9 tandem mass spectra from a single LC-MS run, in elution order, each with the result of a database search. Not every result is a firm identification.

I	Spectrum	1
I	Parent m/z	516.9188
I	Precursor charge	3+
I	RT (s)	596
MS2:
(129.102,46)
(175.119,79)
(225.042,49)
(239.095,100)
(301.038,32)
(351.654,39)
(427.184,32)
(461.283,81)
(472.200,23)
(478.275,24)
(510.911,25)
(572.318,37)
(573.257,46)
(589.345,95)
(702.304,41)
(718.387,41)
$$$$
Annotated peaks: 175.119 -> y(1); 461.283 -> y(4); 589.345 -> y(5); 718.387 -> y(6); 573.257 -> b(4); 702.304 -> b(5); 351.654 -> b(5) 2+; 572.318 -> y(5)-NH3; 427.184 -> b(3)-H2O; 510.911 -> precursor-NH3 3+
First choice: C[+57.0215]RQQEQEQGTKR picked at isotope +1
Probability: 0.99
Monoisotopic mass: 1546.7270 Da | Matched intensity: 65% | Backbone bonds with an ion: 6 of 11

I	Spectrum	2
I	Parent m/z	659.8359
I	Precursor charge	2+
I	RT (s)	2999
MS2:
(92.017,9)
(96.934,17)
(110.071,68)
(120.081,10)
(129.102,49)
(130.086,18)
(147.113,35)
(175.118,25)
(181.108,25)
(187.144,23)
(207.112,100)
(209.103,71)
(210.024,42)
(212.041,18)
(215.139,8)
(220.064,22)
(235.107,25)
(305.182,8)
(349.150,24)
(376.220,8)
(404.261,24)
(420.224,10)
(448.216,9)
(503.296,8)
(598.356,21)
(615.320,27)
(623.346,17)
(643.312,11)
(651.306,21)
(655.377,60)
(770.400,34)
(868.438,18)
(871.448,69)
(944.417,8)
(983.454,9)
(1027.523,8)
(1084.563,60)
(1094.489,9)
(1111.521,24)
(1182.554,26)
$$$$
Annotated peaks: 147.113 -> y(1); 598.356 -> y(5); 655.377 -> y(6); 770.400 -> y(7); 871.448 -> y(8); 1084.563 -> y(11); 235.107 -> b(2); 349.150 -> b(4); 448.216 -> b(5); 129.102 -> y(1)-H2O; 130.086 -> y(1)-NH3; 207.112 -> a(2); 420.224 -> a(5); 120.081 -> imm. F
First choice: SFGGVTN[+0.9840]GPPEKK
Probability: 0.99
Monoisotopic mass: 1317.6565 Da | Matched intensity: 49% | Backbone bonds with an ion: 7 of 12

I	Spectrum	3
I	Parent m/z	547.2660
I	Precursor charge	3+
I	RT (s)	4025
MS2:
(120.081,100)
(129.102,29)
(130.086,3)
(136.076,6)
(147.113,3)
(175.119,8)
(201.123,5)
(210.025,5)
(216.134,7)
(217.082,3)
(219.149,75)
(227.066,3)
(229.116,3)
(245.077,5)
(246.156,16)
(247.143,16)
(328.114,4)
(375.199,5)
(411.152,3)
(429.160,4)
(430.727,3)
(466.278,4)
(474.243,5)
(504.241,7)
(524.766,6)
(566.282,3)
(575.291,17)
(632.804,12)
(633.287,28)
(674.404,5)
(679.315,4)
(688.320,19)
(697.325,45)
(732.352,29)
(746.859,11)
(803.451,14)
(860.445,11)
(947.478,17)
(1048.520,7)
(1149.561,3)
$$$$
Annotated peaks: 175.119 -> y(1); 246.156 -> y(2); 375.199 -> y(3); 504.241 -> y(4); 633.287 -> y(5); 732.352 -> y(6); 860.445 -> y(7); 430.727 -> y(7) 2+; 947.478 -> y(8); 474.243 -> y(8) 2+; 1048.520 -> y(9); 524.766 -> y(9) 2+; 575.291 -> y(10) 2+; 632.804 -> y(11) 2+; 697.325 -> y(12) 2+; 746.859 -> y(13) 2+; 247.143 -> b(2); 566.282 -> y(10)-H2O 2+; 688.320 -> y(12)-H2O 2+; 219.149 -> a(2); 201.123 -> int. VE-CO; 216.134 -> int. SK; 217.082 -> int. DT; 227.066 -> int. ED-H2O; 229.116 -> int. VE; 245.077 -> int. ED; 120.081 -> imm. F
First choice: FVEDTTSKVEEEAR
Probability: 0.99
Monoisotopic mass: 1638.7737 Da | Matched intensity: 84% | Backbone bonds with an ion: 13 of 13 | Peptide ends: one end was not made by the enzyme

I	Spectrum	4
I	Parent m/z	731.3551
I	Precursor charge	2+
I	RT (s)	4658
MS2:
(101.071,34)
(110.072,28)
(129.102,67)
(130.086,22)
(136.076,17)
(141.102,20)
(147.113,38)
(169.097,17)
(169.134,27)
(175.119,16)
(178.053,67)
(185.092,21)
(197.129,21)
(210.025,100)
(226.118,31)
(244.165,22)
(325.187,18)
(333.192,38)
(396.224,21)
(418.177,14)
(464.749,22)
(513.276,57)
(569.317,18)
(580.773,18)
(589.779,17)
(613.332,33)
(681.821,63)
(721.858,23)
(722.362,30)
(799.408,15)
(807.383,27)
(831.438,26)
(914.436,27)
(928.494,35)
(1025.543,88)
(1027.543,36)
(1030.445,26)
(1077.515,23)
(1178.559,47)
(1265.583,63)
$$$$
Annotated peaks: 147.113 -> y(1); 333.192 -> y(2); 569.317 -> y(4); 799.408 -> y(6); 914.436 -> y(7); 1077.515 -> y(8); 1178.559 -> y(9); 589.779 -> y(9) 2+; 1265.583 -> y(10); 681.821 -> y(11) 2+; 197.129 -> b(2); 1030.445 -> b(9); 129.102 -> y(1)-H2O; 130.086 -> y(1)-NH3; 580.773 -> y(9)-H2O 2+; 169.134 -> a(2); 185.092 -> int. PS; 110.072 -> imm. H; 136.076 -> imm. Y
First choice: VPSTYDTEHVWK
Probability: 0.99
Monoisotopic mass: 1460.6936 Da | Matched intensity: 45% | Backbone bonds with an ion: 10 of 11 | Peptide ends: one end was not made by the enzyme

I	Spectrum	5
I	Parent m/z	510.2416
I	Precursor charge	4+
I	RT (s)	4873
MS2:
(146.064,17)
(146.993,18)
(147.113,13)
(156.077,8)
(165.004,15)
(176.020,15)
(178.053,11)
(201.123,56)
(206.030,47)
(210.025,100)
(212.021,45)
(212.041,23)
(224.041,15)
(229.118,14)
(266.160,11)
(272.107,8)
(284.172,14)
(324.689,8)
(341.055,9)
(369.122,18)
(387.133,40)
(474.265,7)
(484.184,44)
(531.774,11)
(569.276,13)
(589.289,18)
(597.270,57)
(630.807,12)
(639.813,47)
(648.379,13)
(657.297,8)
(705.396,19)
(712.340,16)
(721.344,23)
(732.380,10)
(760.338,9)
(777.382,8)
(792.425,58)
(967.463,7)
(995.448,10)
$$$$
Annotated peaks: 147.113 -> y(1); 284.172 -> y(2); 474.265 -> y(7) 2+; 531.774 -> y(8) 2+; 589.289 -> y(9) 2+; 639.813 -> y(10) 2+; 721.344 -> y(11) 2+; 272.107 -> b(2); 387.133 -> b(3); 484.184 -> b(4); 597.270 -> b(5); 760.338 -> b(6); 266.160 -> y(2)-H2O; 630.807 -> y(10)-H2O 2+; 712.340 -> y(11)-H2O 2+; 369.122 -> b(3)-H2O; 569.276 -> a(5)
First choice: C[+39.9949]KDPLYTDDEHRQIHK
Probability: 0.75
Could also be: anything else (prob. 0.25)

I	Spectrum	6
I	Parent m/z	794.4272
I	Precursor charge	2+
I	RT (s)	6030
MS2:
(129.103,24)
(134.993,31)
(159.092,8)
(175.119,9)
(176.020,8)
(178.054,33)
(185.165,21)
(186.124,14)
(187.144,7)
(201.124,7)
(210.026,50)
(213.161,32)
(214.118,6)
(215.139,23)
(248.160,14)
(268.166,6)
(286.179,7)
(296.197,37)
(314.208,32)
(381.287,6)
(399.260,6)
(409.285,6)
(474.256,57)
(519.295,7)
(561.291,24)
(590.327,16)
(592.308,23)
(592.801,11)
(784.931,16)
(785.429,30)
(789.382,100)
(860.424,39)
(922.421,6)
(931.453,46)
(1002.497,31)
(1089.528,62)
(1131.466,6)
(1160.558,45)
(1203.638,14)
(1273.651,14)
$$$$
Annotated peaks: 248.160 -> y(2); 474.256 -> y(4); 561.291 -> y(5); 789.382 -> y(7); 860.424 -> y(8); 931.453 -> y(9); 1002.497 -> y(10); 1089.528 -> y(11); 1160.558 -> y(12); 1273.651 -> y(13); 213.161 -> b(2); 314.208 -> b(3); 129.103 -> y(1)-H2O; 296.197 -> b(3)-H2O; 409.285 -> b(4)-H2O; 185.165 -> a(2); 784.931 -> precursor-H2O 2+; 187.144 -> int. LT-CO; 214.118 -> int. AAA; 215.139 -> int. LT; 268.166 -> int. TLA-H2O; 286.179 -> int. TLA; 399.260 -> int. LTLA; 785.429 -> precursor-H2O 2+ isotope
First choice: VLTLASAAAPMSPETK picked at isotope +1
Probability: 0.99
Monoisotopic mass: 1585.8385 Da | Matched intensity: 73% | Backbone bonds with an ion: 11 of 15

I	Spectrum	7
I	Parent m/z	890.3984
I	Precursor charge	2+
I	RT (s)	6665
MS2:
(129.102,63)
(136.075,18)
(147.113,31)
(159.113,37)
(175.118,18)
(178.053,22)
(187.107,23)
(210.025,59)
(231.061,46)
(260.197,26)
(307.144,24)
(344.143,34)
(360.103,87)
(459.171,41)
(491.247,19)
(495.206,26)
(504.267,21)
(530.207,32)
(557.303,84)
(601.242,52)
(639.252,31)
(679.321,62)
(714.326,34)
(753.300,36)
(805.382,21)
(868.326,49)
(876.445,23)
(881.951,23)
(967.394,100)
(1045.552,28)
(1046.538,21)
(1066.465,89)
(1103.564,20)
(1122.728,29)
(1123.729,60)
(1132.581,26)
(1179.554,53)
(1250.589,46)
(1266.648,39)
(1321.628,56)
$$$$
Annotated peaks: 147.113 -> y(1); 307.144 -> y(2); 495.206 -> y(4); 639.252 -> y(6); 753.300 -> y(7); 868.326 -> y(8); 967.394 -> y(9); 1066.465 -> y(10); 1179.554 -> y(11); 1250.589 -> y(12); 1321.628 -> y(13); 231.061 -> b(2); 360.103 -> b(3); 459.171 -> b(4); 530.207 -> b(5); 601.242 -> b(6); 714.326 -> b(7); 129.102 -> y(1)-H2O; 344.143 -> int. DEV
First choice: DDEVAALVVDNGSGMC[+57.0215]K
Probability: 0.99
Monoisotopic mass: 1778.7815 Da | Matched intensity: 58% | Backbone bonds with an ion: 13 of 16 | Peptide ends: one end was not made by the enzyme

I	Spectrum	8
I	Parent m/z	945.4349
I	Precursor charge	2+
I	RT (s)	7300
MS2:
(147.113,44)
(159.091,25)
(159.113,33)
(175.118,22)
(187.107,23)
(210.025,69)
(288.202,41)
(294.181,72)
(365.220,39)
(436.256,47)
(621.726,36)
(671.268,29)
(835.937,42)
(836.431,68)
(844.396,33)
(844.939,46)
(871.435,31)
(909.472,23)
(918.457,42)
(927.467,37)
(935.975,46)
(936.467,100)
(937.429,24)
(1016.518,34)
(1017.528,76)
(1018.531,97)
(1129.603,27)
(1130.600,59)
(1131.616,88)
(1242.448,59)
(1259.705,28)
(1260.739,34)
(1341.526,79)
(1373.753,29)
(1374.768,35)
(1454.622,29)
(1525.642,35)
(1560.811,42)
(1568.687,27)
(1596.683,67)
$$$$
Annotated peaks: 147.113 -> y(1); 294.181 -> y(2); 365.220 -> y(3); 436.256 -> y(4); 844.396 -> y(16) 2+; 1242.448 -> b(12); 1341.526 -> b(13); 1454.622 -> b(14); 1525.642 -> b(15); 1596.683 -> b(16); 1568.687 -> a(16)
First choice: MATSGANDEDEVVIAAFK with a sodium ion in place of a proton (+21.982 Da); the site is not settled
Probability: 0.40
Could also be: anything else (prob. 0.60)

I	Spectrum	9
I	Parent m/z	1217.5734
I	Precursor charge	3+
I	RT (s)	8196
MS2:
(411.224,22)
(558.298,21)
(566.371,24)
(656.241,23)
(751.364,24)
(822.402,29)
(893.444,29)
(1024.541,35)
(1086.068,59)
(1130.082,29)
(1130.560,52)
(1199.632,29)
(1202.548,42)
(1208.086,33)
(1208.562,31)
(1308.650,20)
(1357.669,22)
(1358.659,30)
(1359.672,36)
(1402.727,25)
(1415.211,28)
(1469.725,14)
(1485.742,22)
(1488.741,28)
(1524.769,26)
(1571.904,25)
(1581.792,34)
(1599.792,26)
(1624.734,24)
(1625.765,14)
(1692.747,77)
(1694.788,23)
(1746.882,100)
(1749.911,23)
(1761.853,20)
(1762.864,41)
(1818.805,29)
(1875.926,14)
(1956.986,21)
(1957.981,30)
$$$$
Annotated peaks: 751.364 -> y(7); 822.402 -> y(8); 893.444 -> y(9); 1692.747 -> y(17); 1358.659 -> y(26) 2+; 1415.211 -> y(27) 2+; 1488.741 -> y(28) 2+; 1402.727 -> b(12); 1956.986 -> b(17); 656.241 -> b(6)-NH3; 1957.981 -> b(17) isotope
First choice: GDWENAFITLVRPDQVDPEGGC[+57.0215]GELAAATSSETR picked at isotope +2
Probability: 0.60
Could also be: anything else (prob. 0.40)

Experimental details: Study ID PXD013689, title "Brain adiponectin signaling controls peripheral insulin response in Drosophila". Origin (species): Drosophila melanogaster. Recorded for this sample: material: whole larvae lysate; extract: anti-Myc immunoprecipitation. Digestion was done with trypsin. Instrument: Q Exactive.